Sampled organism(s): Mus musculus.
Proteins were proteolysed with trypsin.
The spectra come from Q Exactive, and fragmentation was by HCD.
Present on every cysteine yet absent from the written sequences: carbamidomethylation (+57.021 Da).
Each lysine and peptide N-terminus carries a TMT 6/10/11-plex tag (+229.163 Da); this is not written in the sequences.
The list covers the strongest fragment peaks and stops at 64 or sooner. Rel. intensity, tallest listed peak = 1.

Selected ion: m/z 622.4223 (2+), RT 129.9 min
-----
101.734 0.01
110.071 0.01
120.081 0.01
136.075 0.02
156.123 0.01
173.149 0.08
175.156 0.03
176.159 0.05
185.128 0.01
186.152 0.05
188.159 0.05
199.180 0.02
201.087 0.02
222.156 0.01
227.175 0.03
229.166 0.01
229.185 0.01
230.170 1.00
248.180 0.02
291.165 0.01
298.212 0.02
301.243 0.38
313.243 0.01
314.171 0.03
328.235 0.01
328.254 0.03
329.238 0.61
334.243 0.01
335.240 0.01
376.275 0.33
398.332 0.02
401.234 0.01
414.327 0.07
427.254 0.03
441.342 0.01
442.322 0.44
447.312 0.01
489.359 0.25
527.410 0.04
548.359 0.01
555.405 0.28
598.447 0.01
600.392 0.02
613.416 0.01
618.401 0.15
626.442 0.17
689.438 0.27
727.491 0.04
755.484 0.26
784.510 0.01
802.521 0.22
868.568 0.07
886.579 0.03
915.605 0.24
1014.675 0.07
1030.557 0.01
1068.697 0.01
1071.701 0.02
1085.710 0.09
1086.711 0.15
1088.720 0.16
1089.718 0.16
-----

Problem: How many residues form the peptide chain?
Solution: Length: 7 residues.

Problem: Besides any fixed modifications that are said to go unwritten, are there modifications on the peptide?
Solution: Modifications to report: none.

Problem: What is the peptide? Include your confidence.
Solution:
1) VLLAELK | high, 99%

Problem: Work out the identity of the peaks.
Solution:
| m/z | ion |
|---|---|
| 185.128 | int(LA) |
| 199.180 | int(LL-CO) |
| 201.087 | int(AE) |
| 227.175 | int(LL) |
| 230.170 | tag ion |
| 298.212 | int(LLA) |
| 301.243 | a1 |
| 314.171 | int(LAE) |
| 329.238 | b1 |
| 376.275 | y1 |
| 414.327 | a2 |
| 427.254 | int(LLAE) |
| 442.322 | b2 |
| 489.359 | y2 |
| 527.410 | a3 |
| 555.405 | b3 |
| 598.447 | a4 |
| 600.392 | y3-H2O |
| 613.416 | p-H2O++ |
| 618.401 | y3 |
| 626.442 | b4 |
| 689.438 | y4 |
| 727.491 | a5 |
| 755.484 | b5 |
| 784.510 | y5-H2O |
| 802.521 | y5 |
| 868.568 | b6 |
| 915.605 | y6 |

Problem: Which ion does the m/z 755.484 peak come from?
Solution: m/z 755.484, ion b5, the first 5 residues (VLLAE), charge 1+.